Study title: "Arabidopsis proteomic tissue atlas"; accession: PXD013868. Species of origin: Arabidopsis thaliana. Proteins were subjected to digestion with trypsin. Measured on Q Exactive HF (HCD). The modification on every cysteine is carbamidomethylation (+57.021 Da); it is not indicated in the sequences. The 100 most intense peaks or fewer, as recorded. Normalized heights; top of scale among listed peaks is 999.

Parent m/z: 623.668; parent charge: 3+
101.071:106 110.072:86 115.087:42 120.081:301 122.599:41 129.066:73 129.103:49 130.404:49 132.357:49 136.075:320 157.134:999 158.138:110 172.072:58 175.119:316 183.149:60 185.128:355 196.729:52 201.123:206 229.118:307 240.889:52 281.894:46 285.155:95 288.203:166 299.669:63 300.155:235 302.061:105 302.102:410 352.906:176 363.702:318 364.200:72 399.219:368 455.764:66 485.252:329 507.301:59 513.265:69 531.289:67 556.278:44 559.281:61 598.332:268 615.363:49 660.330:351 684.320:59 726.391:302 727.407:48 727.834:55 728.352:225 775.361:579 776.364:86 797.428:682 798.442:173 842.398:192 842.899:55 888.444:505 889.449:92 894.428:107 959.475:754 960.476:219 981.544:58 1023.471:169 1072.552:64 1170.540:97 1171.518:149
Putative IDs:
1. HYAILQAIALDENELR 99%
Intensity explained: 58%; Source protein: ATP-dependent DNA helicase 2 subunit KU70 (KU70, Q9FQ08); Protein positions: 500-515; Organism: Arabidopsis thaliana; Order not shown by the fragments: H1-I4, N13-E14
Matched peaks: y1 (175.119), y2 (288.203), y4 (531.289), y5 (660.330), y6 (775.361), y7 (888.444), y8 (959.475), y9 (1072.552), b4 (485.252), b5 (598.332), b5++ (299.669), b6 (726.391), b6++ (363.702), b7 (797.428), b7++ (399.219), b8++ (455.764), b9 (981.544), int(LD-CO) (201.123), int(LD) (229.118), immonium Q (101.071), immonium H (110.072), immonium Y (136.075), b6++ M+1 (364.200), y6 M+1 (776.364), y7 M+1 (889.449), y8 M+1 (960.476)
Probably co-isolated: ALDLGNLFEEEEGFKR, 3+, precursor 622.98. Ions: b2 (185.128), b3 (300.155), y4 (507.301), y7 (894.428), y8 (1023.471), y9 (1170.540)